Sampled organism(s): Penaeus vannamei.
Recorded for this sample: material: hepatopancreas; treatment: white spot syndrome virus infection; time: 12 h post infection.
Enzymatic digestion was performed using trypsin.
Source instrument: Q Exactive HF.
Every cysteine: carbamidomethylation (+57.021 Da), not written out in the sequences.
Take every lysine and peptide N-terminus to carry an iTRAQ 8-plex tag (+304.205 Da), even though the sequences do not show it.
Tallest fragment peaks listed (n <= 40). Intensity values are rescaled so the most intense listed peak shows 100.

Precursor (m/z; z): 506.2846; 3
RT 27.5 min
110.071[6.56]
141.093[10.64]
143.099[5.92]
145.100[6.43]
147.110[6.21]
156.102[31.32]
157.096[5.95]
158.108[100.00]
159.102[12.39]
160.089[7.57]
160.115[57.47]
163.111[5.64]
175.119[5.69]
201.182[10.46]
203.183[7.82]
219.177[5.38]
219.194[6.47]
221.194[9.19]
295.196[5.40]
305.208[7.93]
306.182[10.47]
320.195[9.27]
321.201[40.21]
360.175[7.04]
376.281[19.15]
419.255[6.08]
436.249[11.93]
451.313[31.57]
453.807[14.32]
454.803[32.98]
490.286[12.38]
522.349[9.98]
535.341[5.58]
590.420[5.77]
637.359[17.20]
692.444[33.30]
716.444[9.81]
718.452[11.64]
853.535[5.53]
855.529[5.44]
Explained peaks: [(451.31, "y(1)"), (522.35, "y(2)"), (419.26, "b(2)"), (490.29, "b(3)"), (637.36, "b(4)"), (305.21, "tag ion")]
Proposed sequence: GGAFTDAAAK - moderate, 65% / another sequence or form - very low, 35%
Observed mass: 1515.832 Da